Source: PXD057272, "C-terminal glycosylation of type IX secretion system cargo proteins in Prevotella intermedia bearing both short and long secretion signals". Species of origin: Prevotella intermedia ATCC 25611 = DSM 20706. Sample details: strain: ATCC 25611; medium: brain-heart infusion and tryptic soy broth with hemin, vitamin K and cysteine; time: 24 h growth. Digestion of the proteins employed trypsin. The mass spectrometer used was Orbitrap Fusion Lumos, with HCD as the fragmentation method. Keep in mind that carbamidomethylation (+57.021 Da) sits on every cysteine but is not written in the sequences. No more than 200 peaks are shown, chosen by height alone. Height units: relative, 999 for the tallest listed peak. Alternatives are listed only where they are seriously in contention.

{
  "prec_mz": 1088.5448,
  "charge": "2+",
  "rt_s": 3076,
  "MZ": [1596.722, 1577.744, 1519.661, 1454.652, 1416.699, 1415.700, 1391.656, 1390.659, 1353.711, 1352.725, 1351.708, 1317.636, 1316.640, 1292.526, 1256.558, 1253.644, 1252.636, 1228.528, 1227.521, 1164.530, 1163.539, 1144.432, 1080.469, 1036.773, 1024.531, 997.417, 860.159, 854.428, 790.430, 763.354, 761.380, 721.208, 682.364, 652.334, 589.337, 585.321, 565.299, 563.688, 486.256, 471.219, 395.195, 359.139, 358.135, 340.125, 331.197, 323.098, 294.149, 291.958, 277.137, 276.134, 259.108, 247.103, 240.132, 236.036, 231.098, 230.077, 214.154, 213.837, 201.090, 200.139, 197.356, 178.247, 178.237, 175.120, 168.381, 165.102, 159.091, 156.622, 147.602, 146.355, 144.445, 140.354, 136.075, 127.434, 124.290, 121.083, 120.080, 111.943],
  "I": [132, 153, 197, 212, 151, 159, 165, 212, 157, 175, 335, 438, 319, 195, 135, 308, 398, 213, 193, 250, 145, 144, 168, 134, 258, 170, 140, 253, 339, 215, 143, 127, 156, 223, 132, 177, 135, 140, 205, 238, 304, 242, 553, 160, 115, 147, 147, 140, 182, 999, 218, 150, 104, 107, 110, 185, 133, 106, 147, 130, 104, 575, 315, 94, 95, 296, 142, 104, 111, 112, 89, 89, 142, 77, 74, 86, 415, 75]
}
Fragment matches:
120.080: Imm-F
121.083: Imm-F 13C
136.075: Imm-Y
259.108: b2-NH3
276.134: b2
277.137: b2 13C
294.149: y2
331.197: y3-CH4SO
395.195: y3
565.299: y5
652.334: y6
761.380: b7
790.430: y8-CH4SO
854.428: y8
1024.531: y10
1252.636: y12-CH4SO
1253.644: y12-CH4SO 13C
1316.640: y12
1317.636: y12 13C
1351.708: y13-CH4SO
1415.700: y13
1416.699: y13 13C
Candidate: FQVGDTLVYEAVTTSGITM(+15.99)K
How sure: probable
Modifications: oxidation on M19
Bond coverage: 9 of 19
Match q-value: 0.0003